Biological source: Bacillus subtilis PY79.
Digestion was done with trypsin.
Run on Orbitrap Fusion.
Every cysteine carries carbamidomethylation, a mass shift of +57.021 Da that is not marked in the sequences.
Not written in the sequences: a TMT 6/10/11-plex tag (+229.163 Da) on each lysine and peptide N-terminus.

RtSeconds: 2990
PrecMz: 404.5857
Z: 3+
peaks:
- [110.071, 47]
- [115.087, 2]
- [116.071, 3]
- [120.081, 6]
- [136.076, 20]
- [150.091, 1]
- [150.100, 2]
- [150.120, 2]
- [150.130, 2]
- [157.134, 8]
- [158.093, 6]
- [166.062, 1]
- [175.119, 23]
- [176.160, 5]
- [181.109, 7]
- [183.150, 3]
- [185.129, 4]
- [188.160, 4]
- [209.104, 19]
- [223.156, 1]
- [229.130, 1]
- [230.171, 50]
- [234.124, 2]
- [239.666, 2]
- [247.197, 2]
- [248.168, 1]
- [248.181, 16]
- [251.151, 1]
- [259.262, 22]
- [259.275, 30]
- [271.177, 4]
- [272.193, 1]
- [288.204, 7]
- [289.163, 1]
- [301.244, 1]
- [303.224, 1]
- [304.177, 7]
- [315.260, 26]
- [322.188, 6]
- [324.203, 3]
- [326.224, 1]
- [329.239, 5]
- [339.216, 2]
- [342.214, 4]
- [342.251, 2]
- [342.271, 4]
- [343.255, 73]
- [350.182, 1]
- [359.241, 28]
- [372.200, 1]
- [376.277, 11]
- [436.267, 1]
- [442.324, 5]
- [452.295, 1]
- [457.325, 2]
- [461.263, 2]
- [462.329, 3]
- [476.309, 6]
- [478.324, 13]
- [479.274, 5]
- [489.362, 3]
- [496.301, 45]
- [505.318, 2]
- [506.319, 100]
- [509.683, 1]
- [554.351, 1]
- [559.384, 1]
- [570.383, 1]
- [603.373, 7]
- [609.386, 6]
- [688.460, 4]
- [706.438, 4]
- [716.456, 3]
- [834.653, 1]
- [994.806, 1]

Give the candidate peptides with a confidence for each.
IYPIHALR, probability 99%

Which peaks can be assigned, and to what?
y1+ +R at 175.119; y2+ +L at 288.204; y3+ +A at 359.241; y4+ +H at 496.301; y5+ +I at 609.386; y6+ +P at 706.438; b1+ +I at 343.255; b2+ +Y at 506.319; b3+ +P at 603.373; b4+ +I at 716.456; y1-NH3+ at 158.093; y2-NH3+ at 271.177; y3-NH3+ at 342.214; y4-NH3+ at 479.274; a1+ at 315.260; a2+ at 478.324; a4+ at 688.460; internal-AL-CO at 157.134; internal-HA-CO at 181.109; internal-AL at 185.129; internal-HA at 209.104; internal-IH-CO at 223.156; internal-IH at 251.151; internal-IHA at 322.188; immonium H at 110.071; immonium Y at 136.076; whole tag at 230.171

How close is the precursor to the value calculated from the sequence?
We calculate m/z 404.5869, so the error is -3.0 ppm.

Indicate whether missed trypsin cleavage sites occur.
Zero.

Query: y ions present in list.
y1, y2, y3, y4, y5 and y6.

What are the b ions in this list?
b1, b2, b3 and b4.